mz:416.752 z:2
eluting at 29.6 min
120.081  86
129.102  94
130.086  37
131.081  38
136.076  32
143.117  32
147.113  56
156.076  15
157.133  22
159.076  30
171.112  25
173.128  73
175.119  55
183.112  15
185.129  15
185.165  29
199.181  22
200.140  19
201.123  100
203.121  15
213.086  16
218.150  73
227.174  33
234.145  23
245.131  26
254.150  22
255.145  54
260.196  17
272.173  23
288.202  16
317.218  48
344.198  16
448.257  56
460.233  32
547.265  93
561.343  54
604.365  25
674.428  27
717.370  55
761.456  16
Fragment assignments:
y1-H2O+: 129.102
y1-NH3+: 130.086
a2+: 131.081
y1+: 147.113
b2+: 159.076
y2-H2O+: 200.140
y2-NH3+: 201.123
y2+: 218.150
b3-H2O+: 254.150
y3+: 317.218
int. LMV: 344.198
y4+: 448.257
y5+: 561.343
y6+: 674.428
y7+: 761.456
Sequence: ASLLMVAK
Certainty: 0.99
Elemental formula: C37H69N9O10S | Calculated monoisotopic mass: 831.4888 Da | From protein: Transmembrane protein 14C (Tmem14c, Q9CQN6) | Protein positions: 96-103 | Organism: Mus musculus | Neutral mass: 831.489 Da | Peptide ends: one end was not made by the enzyme

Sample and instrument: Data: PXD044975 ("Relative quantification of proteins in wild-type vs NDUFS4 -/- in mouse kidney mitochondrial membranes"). Derived from Mus musculus. Sample conditions: material: kidney mitochondrial membranes; genotype: Ndufs4 knockout (-/-); health: Leigh syndrome model; time: age 4-5 weeks. Protease used: trypsin. Spectra were recorded on Q Exactive HF using HCD fragmentation.